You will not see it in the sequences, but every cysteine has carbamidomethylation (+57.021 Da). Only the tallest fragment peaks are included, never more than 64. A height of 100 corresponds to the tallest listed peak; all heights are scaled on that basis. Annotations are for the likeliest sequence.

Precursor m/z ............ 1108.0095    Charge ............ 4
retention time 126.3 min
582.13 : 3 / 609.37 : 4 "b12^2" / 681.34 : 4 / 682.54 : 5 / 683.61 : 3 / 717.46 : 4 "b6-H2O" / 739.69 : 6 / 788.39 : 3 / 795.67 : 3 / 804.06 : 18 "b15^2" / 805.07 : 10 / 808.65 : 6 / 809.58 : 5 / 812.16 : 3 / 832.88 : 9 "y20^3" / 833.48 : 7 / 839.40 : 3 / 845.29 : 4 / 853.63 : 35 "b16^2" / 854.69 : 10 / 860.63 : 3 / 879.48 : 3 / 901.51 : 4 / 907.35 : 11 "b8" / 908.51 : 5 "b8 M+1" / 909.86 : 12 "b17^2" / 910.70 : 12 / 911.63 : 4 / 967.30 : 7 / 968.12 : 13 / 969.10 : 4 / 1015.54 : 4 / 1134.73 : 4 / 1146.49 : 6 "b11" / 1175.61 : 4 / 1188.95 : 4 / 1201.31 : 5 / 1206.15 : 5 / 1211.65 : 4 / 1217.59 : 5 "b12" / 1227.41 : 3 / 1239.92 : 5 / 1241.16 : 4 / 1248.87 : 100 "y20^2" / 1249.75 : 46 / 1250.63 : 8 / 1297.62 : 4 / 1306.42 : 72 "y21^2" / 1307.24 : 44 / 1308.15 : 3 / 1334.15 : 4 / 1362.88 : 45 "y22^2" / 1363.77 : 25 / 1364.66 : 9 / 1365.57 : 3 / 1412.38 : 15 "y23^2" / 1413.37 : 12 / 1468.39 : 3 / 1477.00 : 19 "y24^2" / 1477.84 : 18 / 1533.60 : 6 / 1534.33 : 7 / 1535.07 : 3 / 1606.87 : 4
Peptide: MANDFRGDPAAAM(+15.99)LEVLDPEQNNNFQDHYLELEYDLSK
Match probability: 0.85
Molecular formula: C192H286N50O67S2
Precursor mass error: +3.1 ppm
Intensity explained: 49%
Backbone bonds with an ion: 8 of 37
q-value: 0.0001
Taxon: Bdellovibrio bacteriovorus
Neutral mass: 4428.009 Da

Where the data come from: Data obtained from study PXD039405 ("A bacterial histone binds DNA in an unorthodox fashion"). Recorded for this sample: organism: Bdellovibrio bacteriovorus; material: cells; extract: sucrose gradient top fraction (soluble cytosolic proteins); method: LTQ Orbitrap Velos, CID, 120 min stepped gradient. The digesting enzyme was trypsin. Fragmentation technique: CID. MS2 resolution: low (0.5 m/z tolerance).